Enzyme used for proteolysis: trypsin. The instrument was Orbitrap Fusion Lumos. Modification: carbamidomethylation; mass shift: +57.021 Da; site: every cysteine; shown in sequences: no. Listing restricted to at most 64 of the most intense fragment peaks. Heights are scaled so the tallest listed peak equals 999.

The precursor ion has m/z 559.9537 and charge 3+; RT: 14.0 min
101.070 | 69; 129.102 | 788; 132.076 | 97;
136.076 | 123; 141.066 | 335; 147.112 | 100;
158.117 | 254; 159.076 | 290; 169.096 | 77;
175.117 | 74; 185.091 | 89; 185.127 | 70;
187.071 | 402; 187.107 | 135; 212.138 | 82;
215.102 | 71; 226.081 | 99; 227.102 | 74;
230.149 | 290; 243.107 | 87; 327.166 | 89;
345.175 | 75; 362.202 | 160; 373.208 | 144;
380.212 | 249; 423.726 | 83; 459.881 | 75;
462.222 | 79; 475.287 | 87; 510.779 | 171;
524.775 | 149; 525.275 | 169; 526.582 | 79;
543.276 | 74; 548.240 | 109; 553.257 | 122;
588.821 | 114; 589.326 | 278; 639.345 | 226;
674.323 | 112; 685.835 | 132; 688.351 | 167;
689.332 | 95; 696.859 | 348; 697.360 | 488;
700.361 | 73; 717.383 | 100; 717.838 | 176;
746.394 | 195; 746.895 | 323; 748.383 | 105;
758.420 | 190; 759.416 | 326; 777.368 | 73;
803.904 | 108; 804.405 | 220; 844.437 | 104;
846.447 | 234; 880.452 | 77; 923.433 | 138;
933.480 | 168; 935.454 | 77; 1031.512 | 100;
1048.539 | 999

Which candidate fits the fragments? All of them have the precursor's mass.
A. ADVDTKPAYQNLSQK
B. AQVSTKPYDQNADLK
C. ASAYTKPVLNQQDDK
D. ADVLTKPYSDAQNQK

ADVDTKPAYQNLSQK, choice A. How many b and y ions does each candidate match? 14 for A, 3 for B, 3 for C and 5 for D.

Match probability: 99%
Peak annotations:
101.070 → Imm-Q
129.102 → y1-H2O
136.076 → Imm-Y
147.112 → y1
159.076 → a2
187.071 → b2
345.175 → y3-NH3
362.202 → y3
475.287 → y4
524.775 → y9^2
525.275 → y9^2 isotope
588.821 → y10^2
589.326 → y5
639.345 → y11^2
688.351 → y12-NH3^2
696.859 → y12^2
697.360 → y12^2 isotope
700.361 → y6-NH3
717.383 → y6
746.394 → y13^2
746.895 → y13^2 isotope
803.904 → y14^2
880.452 → y7
933.480 → y8-H2O
1031.512 → y9-NH3
1048.539 → y9